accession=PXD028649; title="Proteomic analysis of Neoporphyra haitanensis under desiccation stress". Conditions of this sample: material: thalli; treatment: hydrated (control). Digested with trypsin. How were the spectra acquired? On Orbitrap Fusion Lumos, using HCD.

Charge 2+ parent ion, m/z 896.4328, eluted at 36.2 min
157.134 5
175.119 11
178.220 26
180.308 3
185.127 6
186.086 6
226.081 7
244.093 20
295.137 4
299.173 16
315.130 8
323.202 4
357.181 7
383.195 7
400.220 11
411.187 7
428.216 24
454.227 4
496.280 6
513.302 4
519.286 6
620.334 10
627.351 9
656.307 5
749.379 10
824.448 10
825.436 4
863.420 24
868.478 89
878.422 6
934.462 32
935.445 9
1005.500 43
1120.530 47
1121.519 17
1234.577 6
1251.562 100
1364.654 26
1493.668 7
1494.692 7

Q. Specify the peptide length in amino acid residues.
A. A total of 17 residues.

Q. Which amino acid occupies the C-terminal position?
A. Arginine, written R.

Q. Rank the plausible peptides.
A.
  LANEIMDAANETGSSIR [99%]

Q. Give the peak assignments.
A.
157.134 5 a2
175.119 11 y1
178.220 26 unassigned
180.308 3 unassigned
185.127 6 b2
186.086 6 internal AN
226.081 7 internal NE-H2O
244.093 20 internal NE
295.137 4 unassigned
299.173 16 b3
315.130 8 internal ANE
323.202 4 unassigned
357.181 7 unassigned
383.195 7 unassigned
400.220 11 a4
411.187 7 b4-NH3
428.216 24 b4
454.227 4 unassigned
496.280 6 unassigned
513.302 4 unassigned
519.286 6 y5
620.334 10 y6
627.351 9 unassigned
656.307 5 unassigned
749.379 10 y7
824.448 10 unassigned
825.436 4 unassigned
863.420 24 y8
868.478 89 unassigned
878.422 6 unassigned
934.462 32 y9
935.445 9 unassigned
1005.500 43 y10
1120.530 47 y11
1121.519 17 unassigned
1234.577 6 unassigned
1251.562 100 y12
1364.654 26 y13
1493.668 7 y14
1494.692 7 unassigned

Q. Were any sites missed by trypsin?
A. It has none.

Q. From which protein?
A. Small ribosomal subunit protein uS7c (rps7, M9PS06), residues 120 to 136.